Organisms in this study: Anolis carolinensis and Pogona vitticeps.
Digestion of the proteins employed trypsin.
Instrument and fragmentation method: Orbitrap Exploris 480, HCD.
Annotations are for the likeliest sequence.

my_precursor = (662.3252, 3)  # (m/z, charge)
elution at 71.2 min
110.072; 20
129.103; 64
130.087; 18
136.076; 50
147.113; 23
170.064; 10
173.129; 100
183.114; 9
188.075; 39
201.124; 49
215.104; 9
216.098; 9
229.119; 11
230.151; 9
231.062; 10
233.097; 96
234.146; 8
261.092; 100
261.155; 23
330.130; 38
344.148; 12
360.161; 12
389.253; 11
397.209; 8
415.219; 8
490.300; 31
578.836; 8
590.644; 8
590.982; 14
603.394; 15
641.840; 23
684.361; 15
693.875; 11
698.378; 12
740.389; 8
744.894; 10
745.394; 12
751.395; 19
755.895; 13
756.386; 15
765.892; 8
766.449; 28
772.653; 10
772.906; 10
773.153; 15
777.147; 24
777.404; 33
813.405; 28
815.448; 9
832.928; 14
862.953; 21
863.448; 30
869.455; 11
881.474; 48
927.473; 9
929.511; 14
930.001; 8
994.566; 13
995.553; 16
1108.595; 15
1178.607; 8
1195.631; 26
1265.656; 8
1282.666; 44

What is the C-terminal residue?
K (lysine).

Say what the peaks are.
y1 at 147.113; y2 at 261.155; y3 at 389.253; y4 at 490.300; y5 at 603.394; y6 at 766.449; y7 at 881.474; y8 at 994.566; y9 at 1108.595; y10 at 1195.631; y11 at 1282.666; y11(2+) at 641.840; y12(2+) at 698.378; y13(2+) at 755.895; y14(2+) at 813.405; y15(2+) at 862.953; y16(2+) at 927.473; b2 at 261.092; b3 at 360.161; y1-H2O at 129.103; y1-NH3 at 130.087; y10-NH3 at 1178.607; y11-NH3 at 1265.656; a2 at 233.097; int(LS-CO) at 173.129; int(LS-H2O) at 183.114; int(LS) at 201.124; int(VD) at 215.104; int(EV) at 229.119; int(TK) at 230.151; int(DD) at 231.062; int(VDD) at 330.130; int(EVD) at 344.148; immonium Y at 136.076; y15(2+) M+1 at 863.448

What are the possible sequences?
MEVDDLSSNIDYLTKNK
P(correct): 99%

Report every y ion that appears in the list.
y1, y2, y3, y4, y5, y6, y7, y8, y9, y10, y11, y12, y13, y14, y15 and y16.

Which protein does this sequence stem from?
Myosin heavy chain 7B (myh7b, G1KH46, Anolis carolinensis), residues 1236 to 1252.

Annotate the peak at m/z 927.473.
The peak at m/z 927.473 is y16(2+): the last 16 residues (EVDDLSSNIDYLTKNK), charge 2+.

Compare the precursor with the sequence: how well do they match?
The calculated m/z comes out at 662.3226, for an error of +3.9 ppm.